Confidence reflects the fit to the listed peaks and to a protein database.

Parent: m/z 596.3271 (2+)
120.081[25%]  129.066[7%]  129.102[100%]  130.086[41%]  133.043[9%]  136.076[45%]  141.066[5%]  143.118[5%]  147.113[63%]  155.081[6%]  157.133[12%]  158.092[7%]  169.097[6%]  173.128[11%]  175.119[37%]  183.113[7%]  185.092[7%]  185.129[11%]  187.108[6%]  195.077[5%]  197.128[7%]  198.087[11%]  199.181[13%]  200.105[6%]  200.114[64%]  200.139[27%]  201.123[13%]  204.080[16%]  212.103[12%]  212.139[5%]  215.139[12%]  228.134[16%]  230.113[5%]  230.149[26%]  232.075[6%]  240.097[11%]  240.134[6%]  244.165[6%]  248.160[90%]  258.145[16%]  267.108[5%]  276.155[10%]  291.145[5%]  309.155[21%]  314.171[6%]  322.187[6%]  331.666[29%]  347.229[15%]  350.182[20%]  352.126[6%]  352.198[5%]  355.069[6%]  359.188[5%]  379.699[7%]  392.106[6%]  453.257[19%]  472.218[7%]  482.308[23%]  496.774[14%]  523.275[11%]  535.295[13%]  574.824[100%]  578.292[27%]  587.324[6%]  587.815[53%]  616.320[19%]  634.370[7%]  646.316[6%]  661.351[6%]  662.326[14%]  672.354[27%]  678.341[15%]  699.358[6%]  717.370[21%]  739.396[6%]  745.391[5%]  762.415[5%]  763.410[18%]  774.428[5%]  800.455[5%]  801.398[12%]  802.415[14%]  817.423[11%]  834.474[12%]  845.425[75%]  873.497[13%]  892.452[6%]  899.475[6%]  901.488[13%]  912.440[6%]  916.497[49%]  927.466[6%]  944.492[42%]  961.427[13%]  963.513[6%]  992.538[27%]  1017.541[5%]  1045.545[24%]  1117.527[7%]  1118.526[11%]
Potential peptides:
1. [+43.0058]-RPGVYTQVTK, probability 80%
Precursor neutral mass: 1190.640 Da
Ion assignments:
y1-H2O	129.102
y2	248.160
b7	845.425
b1	200.114
y1	147.113
p-NH3++	587.815
a8	916.497
Y immonium	136.076
b8	944.492
y1-NH3	130.086
y9	992.538
internal-QV-CO	200.139
y2-H2O	230.149
b9	1045.545
b6	717.370
b6-H2O++	350.182
b4	453.257
b5	616.320
internal-QV	228.134
y3	347.229
y9++	496.774
internal-VT	201.123
internal-TQ-H2O	212.103
b9++	523.275
internal-VT-CO	173.128
internal-VT-H2O	183.113
internal-PG	155.081
b6-H2O	699.358
p-H2O++	587.324
internal-PGVYTQ	646.316
b8-NH3	927.466
y6	739.396
b6++	359.188
a9	1017.541
internal-TQ	230.113

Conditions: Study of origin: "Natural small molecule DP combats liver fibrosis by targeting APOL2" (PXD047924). Source organism: Homo sapiens. The sample: strain: LX-2; material: hepatic stellate cells (live-cell labeling); comparison: 20 µM DP-PT probe versus 20 µM DP-PT probe plus 100 µM DP. Protein digestion was performed with trypsin. Tandem mass spectra were obtained on Q Exactive by means of HCD fragmentation.